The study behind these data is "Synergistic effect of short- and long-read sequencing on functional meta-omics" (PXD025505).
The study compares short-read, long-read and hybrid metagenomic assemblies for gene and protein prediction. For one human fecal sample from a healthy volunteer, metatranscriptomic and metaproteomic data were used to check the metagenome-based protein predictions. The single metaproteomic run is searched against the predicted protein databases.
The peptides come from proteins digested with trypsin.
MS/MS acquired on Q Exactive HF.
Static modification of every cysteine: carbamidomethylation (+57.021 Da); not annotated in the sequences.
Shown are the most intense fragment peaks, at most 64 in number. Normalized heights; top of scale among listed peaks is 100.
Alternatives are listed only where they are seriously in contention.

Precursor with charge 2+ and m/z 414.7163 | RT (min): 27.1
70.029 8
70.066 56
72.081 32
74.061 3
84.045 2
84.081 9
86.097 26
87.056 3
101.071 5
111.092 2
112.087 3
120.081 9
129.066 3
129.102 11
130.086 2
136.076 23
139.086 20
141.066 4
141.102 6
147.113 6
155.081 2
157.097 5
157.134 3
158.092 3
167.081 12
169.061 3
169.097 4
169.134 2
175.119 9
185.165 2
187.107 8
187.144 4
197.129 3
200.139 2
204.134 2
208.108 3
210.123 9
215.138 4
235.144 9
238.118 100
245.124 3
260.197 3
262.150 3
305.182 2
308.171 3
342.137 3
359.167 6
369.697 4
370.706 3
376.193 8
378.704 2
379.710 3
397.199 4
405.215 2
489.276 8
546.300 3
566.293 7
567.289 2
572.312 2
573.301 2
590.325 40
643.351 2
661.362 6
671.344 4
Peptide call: VYGGFGTK
How sure: strong
Competing matches: none
Mods: none; Molecular formula: C39H57N9O11; Calculated mass: 827.4178 Da; Mass error: +0.4 ppm; Share of listed intensity explained: 22%; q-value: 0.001; Observed mass: 827.418 Da; Stretches of unproven order: V1-Y2, G3-F5, G6-T7
Annotated peaks: y1 at 147.113 | y3 at 305.182 | y6 at 566.293 | y1-H2O at 129.102 | y1-NH3 at 130.086 | b2-H2O at 245.124 | b4-H2O at 359.167 | a2 at 235.144 | imm V at 72.081 | imm T at 74.061 | imm K-NH3 at 84.081 | imm F at 120.081 | imm Y at 136.076